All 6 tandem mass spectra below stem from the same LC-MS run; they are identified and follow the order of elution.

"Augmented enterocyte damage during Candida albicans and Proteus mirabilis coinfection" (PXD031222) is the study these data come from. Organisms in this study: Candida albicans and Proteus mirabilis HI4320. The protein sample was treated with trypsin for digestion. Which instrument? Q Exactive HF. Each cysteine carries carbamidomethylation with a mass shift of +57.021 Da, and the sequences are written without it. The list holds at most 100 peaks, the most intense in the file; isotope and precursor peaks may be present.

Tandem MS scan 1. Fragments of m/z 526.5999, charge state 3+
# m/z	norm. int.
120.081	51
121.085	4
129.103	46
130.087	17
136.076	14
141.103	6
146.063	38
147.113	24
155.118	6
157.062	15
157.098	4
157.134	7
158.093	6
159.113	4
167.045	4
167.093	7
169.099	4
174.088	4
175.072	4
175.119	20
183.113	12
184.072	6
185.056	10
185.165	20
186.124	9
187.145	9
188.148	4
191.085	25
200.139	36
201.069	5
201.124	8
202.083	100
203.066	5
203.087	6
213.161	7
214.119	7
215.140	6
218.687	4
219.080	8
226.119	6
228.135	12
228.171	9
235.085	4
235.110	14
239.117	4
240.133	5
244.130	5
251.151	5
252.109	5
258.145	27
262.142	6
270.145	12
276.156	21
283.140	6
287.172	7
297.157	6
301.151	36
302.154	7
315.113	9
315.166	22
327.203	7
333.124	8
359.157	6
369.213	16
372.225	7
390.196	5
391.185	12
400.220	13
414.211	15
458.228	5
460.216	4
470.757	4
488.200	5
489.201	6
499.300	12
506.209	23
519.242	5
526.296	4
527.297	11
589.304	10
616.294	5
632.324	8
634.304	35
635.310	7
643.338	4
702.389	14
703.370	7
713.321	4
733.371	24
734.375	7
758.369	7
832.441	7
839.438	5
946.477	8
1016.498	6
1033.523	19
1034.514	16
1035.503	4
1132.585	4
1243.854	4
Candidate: MSNLVSNVVKDDEK
Confidence: confident, 99%
Runners-up: none found
Chemical formula: C65H112N18O25S
Mass error: +0.8 ppm
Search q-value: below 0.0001
Stretches of unproven order: M1-S2
Fragment ions: y1 (147.113); y2 (276.156); y3 (391.185); y4 (506.209); y5 (634.304); y6 (733.371); y7 (832.441); y8 (946.477); y9 (1033.523); y10 (1132.585); b2 (219.080); b3 (333.124); y1-18 (129.103); y1-17 (130.087); y2-18 (258.145); y4-18 (488.200); y5-18 (616.294); y9-17 (1016.498); b2-18 (201.069); b3-18 (315.113); a2 (191.085); internal VSN-18 (283.140); internal SNL-18 (297.157); internal VSN (301.151); internal SNL (315.166); internal NLV (327.203); internal KDD (359.157); internal VSNV (400.220); internal VKDD (458.228); internal VSN iso1 (302.154); y5 iso1 (635.310); y6 iso1 (734.375)

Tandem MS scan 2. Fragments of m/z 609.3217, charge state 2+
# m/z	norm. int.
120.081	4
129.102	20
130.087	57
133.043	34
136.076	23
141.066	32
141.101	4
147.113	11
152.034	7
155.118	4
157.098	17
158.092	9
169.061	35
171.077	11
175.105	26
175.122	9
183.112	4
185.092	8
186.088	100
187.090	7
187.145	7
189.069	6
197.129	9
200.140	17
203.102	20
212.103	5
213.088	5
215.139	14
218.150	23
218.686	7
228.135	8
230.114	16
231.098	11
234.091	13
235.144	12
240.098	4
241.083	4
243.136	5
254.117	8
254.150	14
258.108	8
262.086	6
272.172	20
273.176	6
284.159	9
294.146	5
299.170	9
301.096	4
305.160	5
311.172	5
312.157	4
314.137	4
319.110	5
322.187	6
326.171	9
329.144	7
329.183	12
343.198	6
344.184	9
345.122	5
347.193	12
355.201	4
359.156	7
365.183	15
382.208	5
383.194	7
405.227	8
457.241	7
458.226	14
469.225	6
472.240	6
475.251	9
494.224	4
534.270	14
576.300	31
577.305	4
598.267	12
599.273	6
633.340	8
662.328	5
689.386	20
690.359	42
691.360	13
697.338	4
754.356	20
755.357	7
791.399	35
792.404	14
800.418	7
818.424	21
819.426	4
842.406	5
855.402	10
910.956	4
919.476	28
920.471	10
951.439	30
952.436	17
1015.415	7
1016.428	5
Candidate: ANLTELTQEAK
Confidence: confident, 99%
Runners-up: none found
Chemical formula: C51H88N14O20
Mass error: -0.9 ppm
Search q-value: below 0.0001
Stretches of unproven order: A1-N2
Fragment ions: y1 (147.113); y2 (218.150); y3 (347.193); y4 (475.251); y5 (576.300); y6 (689.386); y7 (818.424); y8 (919.476); b2 (186.088); b3 (299.170); y1-18 (129.102); y1-17 (130.087); y2-18 (200.140); y3-18 (329.183); y4-18 (457.241); y4-17 (458.226); y7-18 (800.418); b2-17 (169.061); b4-18 (382.208); b4-17 (383.194); a2 (158.092); internal LTE-18 (326.171); internal QEA (329.144); internal LTQ (343.198); internal LTE (344.184); internal TQE (359.156); internal ELTQ (472.240); b2 iso1 (187.090); y5 iso1 (577.305); y7 iso1 (819.426)
Probably co-isolated: TTCTGVEM(+15.99)FR, 2+, precursor 609.27. Ions: b2 (203.102); y2 (322.187); y3 (469.225); y4 (598.267); y5 (697.338); y6 (754.356); y7 (855.402)

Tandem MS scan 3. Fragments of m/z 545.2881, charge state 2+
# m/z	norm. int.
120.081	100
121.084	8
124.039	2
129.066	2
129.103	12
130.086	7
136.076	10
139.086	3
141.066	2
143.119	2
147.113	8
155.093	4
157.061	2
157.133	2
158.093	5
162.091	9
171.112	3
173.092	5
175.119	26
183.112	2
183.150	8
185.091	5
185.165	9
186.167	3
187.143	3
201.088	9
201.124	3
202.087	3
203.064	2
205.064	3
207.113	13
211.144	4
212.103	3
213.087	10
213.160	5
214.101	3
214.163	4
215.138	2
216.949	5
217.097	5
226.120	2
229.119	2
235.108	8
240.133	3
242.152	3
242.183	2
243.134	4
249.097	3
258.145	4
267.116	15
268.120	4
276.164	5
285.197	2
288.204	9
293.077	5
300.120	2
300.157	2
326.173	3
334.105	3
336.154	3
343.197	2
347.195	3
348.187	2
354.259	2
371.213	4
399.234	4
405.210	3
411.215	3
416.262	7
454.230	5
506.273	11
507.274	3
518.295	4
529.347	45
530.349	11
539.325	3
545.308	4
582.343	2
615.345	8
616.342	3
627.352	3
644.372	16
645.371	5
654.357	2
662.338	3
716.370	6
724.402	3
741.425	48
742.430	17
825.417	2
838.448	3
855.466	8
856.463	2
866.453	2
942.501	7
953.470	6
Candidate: FSNPDIQLR
Confidence: confident, 99%
Runners-up: none found
Chemical formula: C48H76N14O15
Mass error: +0.2 ppm
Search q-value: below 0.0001
Stretches of unproven order: none
Fragment ions: y1 (175.119); y2 (288.204); y3 (416.262); y4 (529.347); y5 (644.372); y6 (741.425); y6^2 (371.213); y7 (855.466); y8 (942.501); b2 (235.108); y1-17 (158.093); y3-17 (399.234); y5-17 (627.352); y6-17 (724.402); y7-17 (838.448); b2-18 (217.097); a2 (207.113); internal PD-28 (185.091); internal DI-28 (201.124); internal NP (212.103); internal PD (213.087); internal DI (229.119); internal IQ (242.152); internal PDI (326.173); internal PDIQ (454.230); immonium F (120.081); immonium F iso1 (121.084); y4 iso1 (530.349); y5 iso1 (645.371); y6 iso1 (742.430); y7 iso1 (856.463)

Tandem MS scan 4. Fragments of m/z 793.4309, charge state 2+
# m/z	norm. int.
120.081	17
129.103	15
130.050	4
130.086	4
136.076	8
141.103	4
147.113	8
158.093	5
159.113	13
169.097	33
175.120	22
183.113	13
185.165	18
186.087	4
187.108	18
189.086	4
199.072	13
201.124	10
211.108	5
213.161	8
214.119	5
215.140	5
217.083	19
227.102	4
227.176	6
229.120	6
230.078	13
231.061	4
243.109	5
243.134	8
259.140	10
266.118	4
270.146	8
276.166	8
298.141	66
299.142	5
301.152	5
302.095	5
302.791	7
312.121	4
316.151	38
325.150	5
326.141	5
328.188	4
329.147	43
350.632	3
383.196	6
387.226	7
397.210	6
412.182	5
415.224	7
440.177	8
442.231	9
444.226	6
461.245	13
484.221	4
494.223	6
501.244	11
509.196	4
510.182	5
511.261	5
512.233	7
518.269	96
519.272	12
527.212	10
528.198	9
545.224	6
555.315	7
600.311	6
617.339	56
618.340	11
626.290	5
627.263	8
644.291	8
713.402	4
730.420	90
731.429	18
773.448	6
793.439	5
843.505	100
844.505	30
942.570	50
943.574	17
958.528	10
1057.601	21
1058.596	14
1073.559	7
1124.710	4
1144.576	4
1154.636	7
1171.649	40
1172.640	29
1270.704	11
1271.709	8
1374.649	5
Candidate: VSEVNDVILVGGQTR
Confidence: confident, 99%
Runners-up: none found
Chemical formula: C67H116N20O24
Mass error: +0.1 ppm
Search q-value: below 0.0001
Stretches of unproven order: V1-S2, G12-Q13
Fragment ions: y1 (175.120); y2 (276.166); y4 (461.245); y5 (518.269); y6 (617.339); y7 (730.420); y8 (843.505); y9 (942.570); y10 (1057.601); y11 (1171.649); y12 (1270.704); b2 (187.108); b3 (316.151); b4 (415.224); b6 (644.291); y1-17 (158.093); y2-17 (259.140); y4-17 (444.226); y5-17 (501.244); y6-17 (600.311); y7-17 (713.402); b2-18 (169.097); b3-18 (298.141); b4-18 (397.210); b5-17 (512.233); b6-17 (627.263); a2 (159.113); a4 (387.226); internal VI-28 (185.165); internal GQ (186.087); internal SE-28 (189.086); internal SE-18 (199.072); internal EV-28 (201.124); internal EV-18 (211.108); internal VI (213.161); internal VN (214.119); internal SE (217.083); internal IL (227.176); internal EV (229.120); internal ND (230.078); internal GGQ (243.109); internal DVI (328.188); internal VND (329.147); internal NDVI (442.231); b3-18 iso1 (299.142); y5 iso1 (519.272); y6 iso1 (618.340); y7 iso1 (731.429); y8 iso1 (844.505); y9 iso1 (943.574); y10 iso1 (1058.596); y12 iso1 (1271.709)

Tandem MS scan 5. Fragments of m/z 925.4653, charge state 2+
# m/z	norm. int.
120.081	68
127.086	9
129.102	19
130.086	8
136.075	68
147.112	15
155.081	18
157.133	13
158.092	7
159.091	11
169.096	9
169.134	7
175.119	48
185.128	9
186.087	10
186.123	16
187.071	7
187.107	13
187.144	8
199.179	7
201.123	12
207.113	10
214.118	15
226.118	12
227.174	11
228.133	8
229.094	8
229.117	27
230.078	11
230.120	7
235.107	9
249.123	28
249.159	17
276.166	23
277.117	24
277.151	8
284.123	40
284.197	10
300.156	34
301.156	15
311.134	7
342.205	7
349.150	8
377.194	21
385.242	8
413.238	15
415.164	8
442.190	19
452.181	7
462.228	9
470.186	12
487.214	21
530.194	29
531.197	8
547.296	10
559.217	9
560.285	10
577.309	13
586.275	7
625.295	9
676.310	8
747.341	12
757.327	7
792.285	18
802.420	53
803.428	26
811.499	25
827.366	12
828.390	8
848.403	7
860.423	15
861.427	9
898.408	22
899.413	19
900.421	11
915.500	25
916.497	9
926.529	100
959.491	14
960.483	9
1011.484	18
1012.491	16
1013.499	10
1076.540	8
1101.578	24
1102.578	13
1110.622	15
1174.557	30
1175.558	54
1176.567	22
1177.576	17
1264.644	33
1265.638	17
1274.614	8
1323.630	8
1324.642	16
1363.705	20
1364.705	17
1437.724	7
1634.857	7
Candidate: TGDNVVYWLPQPFTGR
Confidence: confident, 98%
Runners-up: none found
Chemical formula: C86H124N22O24
Mass error: +0.1 ppm
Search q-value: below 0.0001
Stretches of unproven order: T1-V5, P10-Q11, P12-G15
Fragment ions: y1 (175.119); y5 (577.309); y7 (802.420); y8 (915.500); y9 (1101.578); y10 (1264.644); y11 (1363.705); b5 (487.214); b6 (586.275); y1-17 (158.092); y5-17 (560.285); b5-17 (470.186); immonium F (120.081); immonium Y (136.075); immonium W (159.091); y7 iso1 (803.428); y8 iso1 (916.497); y9 iso1 (1102.578); y10 iso1 (1265.638); y11 iso1 (1364.705)
Probably co-isolated: FEANNVYLAAMYGETR, 2+, precursor 924.93. Ions: y2 (276.166); b2 (277.117); y4 (462.228); y5 (625.295); y7 (827.366); y8 (898.408); y9 (1011.484); y10 (1174.557)

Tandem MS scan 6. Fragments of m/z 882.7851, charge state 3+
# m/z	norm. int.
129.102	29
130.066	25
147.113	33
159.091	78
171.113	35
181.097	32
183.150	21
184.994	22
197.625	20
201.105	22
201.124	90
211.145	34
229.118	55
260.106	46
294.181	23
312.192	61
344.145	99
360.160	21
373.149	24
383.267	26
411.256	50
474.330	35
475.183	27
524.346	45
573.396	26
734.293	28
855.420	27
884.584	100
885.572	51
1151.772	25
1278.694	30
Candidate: DLDMQMIDWAVDSELPTLVLLTK
Confidence: fairly confident, 90%
Runners-up: none found
Chemical formula: C118H192N26O38S2
Mass error: +0.1 ppm
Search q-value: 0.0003
Stretches of unproven order: D1-L2, Q5-M6, I7-L15, P16-L18, L20-T22
Fragment ions: y1 (147.113); y4 (474.330); y5 (573.396); y8 (884.584); b2 (229.118); b3 (344.145); b4 (475.183); b6 (734.293); y1-18 (129.102); a2 (201.124); internal AV (171.113); internal LP-28 (183.150); internal LP (211.145); internal MQ (260.106); internal LPT-18 (294.181); internal LPT (312.192); internal LDM (360.160); internal DWA (373.149); internal PTLVL (524.346); immonium W (159.091)